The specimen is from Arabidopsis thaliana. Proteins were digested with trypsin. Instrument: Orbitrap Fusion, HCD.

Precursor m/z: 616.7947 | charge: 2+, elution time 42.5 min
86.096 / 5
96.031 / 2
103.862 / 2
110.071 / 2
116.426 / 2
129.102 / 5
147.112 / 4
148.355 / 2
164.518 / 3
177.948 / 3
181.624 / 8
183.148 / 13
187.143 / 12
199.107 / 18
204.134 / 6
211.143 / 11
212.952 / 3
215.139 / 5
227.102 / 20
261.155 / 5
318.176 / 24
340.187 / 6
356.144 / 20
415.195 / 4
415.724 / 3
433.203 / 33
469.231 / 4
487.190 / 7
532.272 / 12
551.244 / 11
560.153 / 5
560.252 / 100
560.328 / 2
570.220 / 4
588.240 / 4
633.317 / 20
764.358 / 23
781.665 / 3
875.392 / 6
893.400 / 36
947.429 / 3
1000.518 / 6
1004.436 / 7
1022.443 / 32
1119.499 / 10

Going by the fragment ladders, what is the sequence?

Precursor (2+) at m/z 616.7947: neutral mass 1231.575 Da.

y ladder from the C-terminus, baseline water + proton = 19.018:
y1 147.112: +128.094 = K
y2 204.134: +57.022 = G
y3 261.155: +57.021 = G
y4 318.176: +57.021 = G
y5 433.203: +115.027 = a gap consistent with D
y6 532.272: +99.069 = V
y7 633.317: +101.045 = T
y8 764.358: +131.041 = M
y9 893.400: +129.042 = E
y10 1022.443: +129.043 = E
y11 1119.499: +97.056 = P
Step from the final y ion to the whole peptide (MH+): 113.08 = L/I

b ions in order from the N-terminus, measured from a proton (1.007):
b2 211.143: +210.136 = a gap that could be L/I + P
b3 340.187: +129.044 = E
b4 469.231: +129.044 = E

The steps fix LPEEMTV[115.027]GGGK, where a mass stands for residues that they leave open. Each L may be isoleucine.

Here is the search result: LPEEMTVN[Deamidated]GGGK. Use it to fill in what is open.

N[Deamidated] weighs 115.027, for the gap of 115.027.
The peptide's calculated mass is 1231.575 Da.

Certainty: 99%
Peak identities: 560.252 [y11^2+], 893.400 [y9], 433.203 [y5], 1022.443 [y10], 318.176 [y4], 764.358 [y8], 356.144 [int PEE], 227.102 [int PE], 633.317 [y7], 199.107 [int PE-CO], 183.148 [a2], 532.272 [y6], 551.244 [y11-H2O^2+], 211.143 [b2], 1119.499 [y11], 1004.436 [y10-H2O], 875.392 [y9-H2O], 204.134 [y2], 340.187 [b3], 86.096 [L/I immonium], 129.102 [y1-H2O], 261.155 [y3], 147.112 [y1], 469.231 [b4]